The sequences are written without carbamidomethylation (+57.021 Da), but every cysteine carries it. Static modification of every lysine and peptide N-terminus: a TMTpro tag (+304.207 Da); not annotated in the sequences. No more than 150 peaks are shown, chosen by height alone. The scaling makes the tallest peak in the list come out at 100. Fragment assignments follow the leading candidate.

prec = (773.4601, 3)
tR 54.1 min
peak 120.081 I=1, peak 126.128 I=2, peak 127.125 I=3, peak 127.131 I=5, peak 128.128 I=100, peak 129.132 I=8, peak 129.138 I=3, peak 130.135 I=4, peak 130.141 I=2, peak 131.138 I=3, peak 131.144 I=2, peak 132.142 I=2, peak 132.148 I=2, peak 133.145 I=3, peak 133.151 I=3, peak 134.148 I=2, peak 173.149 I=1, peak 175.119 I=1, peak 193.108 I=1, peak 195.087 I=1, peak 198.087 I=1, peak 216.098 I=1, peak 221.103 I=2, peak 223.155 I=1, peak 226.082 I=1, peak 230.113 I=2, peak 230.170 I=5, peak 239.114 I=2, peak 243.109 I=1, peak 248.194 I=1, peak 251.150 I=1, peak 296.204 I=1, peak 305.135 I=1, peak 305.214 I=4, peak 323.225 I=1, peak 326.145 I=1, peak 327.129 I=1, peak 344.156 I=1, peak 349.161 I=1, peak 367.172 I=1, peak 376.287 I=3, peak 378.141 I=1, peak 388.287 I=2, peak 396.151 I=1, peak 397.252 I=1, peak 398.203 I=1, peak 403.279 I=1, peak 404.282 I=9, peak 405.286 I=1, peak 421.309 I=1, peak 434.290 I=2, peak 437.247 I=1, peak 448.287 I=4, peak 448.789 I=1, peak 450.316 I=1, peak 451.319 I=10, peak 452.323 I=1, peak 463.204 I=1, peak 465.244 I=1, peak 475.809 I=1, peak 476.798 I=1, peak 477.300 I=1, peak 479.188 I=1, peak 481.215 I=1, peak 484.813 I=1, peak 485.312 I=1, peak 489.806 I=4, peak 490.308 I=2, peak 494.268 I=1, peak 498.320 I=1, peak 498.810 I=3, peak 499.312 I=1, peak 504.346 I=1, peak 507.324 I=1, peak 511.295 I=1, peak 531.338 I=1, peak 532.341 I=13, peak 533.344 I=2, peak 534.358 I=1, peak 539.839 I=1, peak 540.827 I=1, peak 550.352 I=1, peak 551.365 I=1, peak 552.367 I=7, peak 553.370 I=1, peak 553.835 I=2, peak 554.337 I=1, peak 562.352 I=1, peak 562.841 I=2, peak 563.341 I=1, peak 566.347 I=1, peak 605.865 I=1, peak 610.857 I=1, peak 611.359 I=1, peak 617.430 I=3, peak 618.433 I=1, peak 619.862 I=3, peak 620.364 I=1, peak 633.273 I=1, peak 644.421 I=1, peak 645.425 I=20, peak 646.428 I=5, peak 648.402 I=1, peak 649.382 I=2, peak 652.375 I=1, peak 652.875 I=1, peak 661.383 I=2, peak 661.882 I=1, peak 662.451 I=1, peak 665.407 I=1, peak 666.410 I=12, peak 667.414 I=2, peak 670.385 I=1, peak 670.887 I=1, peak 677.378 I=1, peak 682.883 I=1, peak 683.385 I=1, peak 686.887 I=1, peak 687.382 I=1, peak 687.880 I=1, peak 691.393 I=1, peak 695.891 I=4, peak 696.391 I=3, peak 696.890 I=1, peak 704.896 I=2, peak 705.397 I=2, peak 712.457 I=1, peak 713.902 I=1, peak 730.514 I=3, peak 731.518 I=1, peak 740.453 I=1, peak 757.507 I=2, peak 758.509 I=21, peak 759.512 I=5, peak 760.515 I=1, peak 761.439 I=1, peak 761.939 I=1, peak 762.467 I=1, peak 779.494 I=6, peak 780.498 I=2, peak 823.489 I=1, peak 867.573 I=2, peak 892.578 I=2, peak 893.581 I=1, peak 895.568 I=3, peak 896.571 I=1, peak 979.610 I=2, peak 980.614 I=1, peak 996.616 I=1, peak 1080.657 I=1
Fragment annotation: 451.319: y1, 552.367: y2, 666.410: y3, 779.494: y4, 892.578: y5, 979.610: y6, 1080.657: y7, 540.827: y7++, 404.282: b1, 532.341: b2, 645.425: b3, 758.509: b4, 895.568: b5, 448.287: b5++, 996.616: b6, 498.810: b6++, 562.841: b7++, 619.862: b8++, 670.385: b9++, 713.902: b10++, 434.290: y1-NH3, 534.358: y2-H2O, 648.402: y3-H2O, 649.382: y3-NH3, 762.467: y4-NH3, 489.806: b6-H2O++, 553.835: b7-H2O++, 610.857: b8-H2O++, 661.383: b9-H2O++, 704.896: b10-H2O++, 761.439: b11-H2O++, 376.287: a1, 504.346: a2, 617.430: a3, 730.514: a4, 867.573: a5, 198.087: int. NT-H2O, 216.098: int. NT, 221.103: int. HT-H2O, 223.155: int. LH-CO, 230.113: int. TQ, 239.114: int. HT, 243.109: int. QN, 251.150: int. LH, 326.145: int. TQN-H2O, 344.156: int. TQN, 349.161: int. HTQ-H2O, 367.172: int. HTQ, 481.215: int. HTQN, 305.214: tag ion, 126.128: reporter ion, 127.125: reporter ion, 127.131: reporter ion, 128.128: reporter ion, 129.132: reporter ion, 129.138: reporter ion, 130.135: reporter ion, 130.141: reporter ion, 131.138: reporter ion, 131.144: reporter ion, 132.142: reporter ion, 132.148: reporter ion, 133.145: reporter ion, 133.151: reporter ion, 134.148: reporter ion, 405.286: b1 isotope, 448.789: b5++ isotope, 452.323: y1 isotope, 490.308: b6-H2O++ isotope, 499.312: b6++ isotope, 533.344: b2 isotope, 553.370: y2 isotope, 554.337: b7-H2O++ isotope, 563.341: b7++ isotope, 611.359: b8-H2O++ isotope, 618.433: a3 isotope, 620.364: b8++ isotope, 646.428: b3 isotope, 661.882: b9-H2O++ isotope, 667.414: y3 isotope, 670.887: b9++ isotope, 705.397: b10-H2O++ isotope, 731.518: a4 isotope, 759.512: b4 isotope, 760.515: b4 2nd isotope, 761.939: b11-H2O++ isotope, 780.498: y4 isotope, 893.581: y5 isotope, 896.571: b5 isotope, 980.614: y6 isotope
Candidate peptides:
1) VQLLHTQNTSLINTK | confident
Modified residues: only the fixed ones

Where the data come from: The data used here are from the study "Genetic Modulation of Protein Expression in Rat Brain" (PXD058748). The sample derives from Rattus norvegicus. Enzyme used for proteolysis: trypsin. Recorded with HCD fragmentation (instrument: Orbitrap Fusion).